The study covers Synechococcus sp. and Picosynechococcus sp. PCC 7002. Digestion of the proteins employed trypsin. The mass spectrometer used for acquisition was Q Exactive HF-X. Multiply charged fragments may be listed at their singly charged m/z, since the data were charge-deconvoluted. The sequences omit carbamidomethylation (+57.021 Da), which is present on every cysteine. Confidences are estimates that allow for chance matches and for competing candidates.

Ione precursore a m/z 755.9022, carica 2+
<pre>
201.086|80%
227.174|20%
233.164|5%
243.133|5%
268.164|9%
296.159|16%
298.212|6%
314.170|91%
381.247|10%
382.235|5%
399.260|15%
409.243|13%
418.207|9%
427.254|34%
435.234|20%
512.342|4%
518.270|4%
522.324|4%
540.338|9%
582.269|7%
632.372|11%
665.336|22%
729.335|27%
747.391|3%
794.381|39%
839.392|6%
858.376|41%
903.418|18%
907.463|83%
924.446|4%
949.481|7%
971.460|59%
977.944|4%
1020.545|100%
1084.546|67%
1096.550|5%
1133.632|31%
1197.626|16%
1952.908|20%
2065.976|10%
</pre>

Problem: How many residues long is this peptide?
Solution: 12 residues long.

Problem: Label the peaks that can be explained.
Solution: 435.234 y3 +PYR, 582.269 y4 +M[+15.9949], 729.335 y5 +F, 858.376 y6 +E, 971.460 y7 +L, 1084.546 y8 +I, 1197.626 y9 +I, 201.086 b2 +EA, 314.170 b3 +L, 427.254 b4 +I, 540.338 b5 +I, 418.207 y3-NH3, 518.270 y4-CH4SO, 665.336 y5-CH4SO, 794.381 y6-CH4SO, 907.463 y7-CH4SO, 1020.545 y8-CH4SO, 1133.632 y9-CH4SO, 296.159 b3-H2O, 409.243 b4-H2O, 522.324 b5-H2O, 399.260 a4, 512.342 a5, 747.391 p-NH3++, 227.174 LI internal, 243.133 LE internal, 298.212 ALI internal

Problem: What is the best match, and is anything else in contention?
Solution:
1) EALIILEFM[+15.9949]PYR - 99%

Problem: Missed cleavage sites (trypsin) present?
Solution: None were missed.